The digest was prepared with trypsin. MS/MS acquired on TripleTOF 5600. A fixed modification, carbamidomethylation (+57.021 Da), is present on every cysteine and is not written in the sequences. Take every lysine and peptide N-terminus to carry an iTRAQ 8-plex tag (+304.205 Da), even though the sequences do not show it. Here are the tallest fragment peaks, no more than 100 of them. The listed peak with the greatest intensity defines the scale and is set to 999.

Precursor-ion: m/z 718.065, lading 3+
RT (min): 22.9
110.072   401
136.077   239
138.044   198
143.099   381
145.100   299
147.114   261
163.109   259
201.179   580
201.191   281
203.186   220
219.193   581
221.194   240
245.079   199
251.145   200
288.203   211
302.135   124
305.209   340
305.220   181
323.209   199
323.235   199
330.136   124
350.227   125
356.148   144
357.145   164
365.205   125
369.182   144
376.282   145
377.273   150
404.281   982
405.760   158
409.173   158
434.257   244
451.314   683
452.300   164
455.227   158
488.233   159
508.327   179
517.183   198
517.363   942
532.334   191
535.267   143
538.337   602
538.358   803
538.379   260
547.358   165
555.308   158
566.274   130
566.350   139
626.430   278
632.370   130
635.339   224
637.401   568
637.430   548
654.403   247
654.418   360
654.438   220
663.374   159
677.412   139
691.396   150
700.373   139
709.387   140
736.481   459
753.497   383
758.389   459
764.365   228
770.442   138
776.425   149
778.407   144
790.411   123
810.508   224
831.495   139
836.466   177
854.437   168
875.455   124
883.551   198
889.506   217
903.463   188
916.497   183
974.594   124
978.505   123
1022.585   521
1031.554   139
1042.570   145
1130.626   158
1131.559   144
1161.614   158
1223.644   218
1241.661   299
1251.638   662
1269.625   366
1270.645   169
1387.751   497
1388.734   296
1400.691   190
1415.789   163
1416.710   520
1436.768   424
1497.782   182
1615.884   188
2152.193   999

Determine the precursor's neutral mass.
First m/z − 1.00728, then × 3: 2151.173 Da.

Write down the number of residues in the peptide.
The peptide is 14 residues long.

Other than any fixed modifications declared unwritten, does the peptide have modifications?
No.

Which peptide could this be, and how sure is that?
VLHVGPDSCFVVSK
ID confidence: 99%

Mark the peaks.
110.072 = Imm-H, 305.209 = whole tag, 376.282 = a1, 404.281 = b1, 405.760 = b5^2+, 451.314 = y1, 517.363 = b2, 538.358 = y2, 555.308 = b8^2+, 626.430 = a3, 635.339 = b9^2+, 637.430 = y3, 654.418 = b3, 700.373 = y10^2+, 736.481 = y4, 753.497 = b4, 758.389 = b11^2+, 810.508 = b5, 883.551 = y5, 1022.585 = b7, 1130.626 = y7, 1251.638 = b9-H2O, 1416.710 = b10, 1497.782 = b11-H2O, 2152.193 = precursor

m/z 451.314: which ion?
Identity of m/z 451.314: y1 - the last residue (K), charge 1+.

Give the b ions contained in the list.
b1, b2, b3, b4, b5, b7, b8, b9, b10 and b11.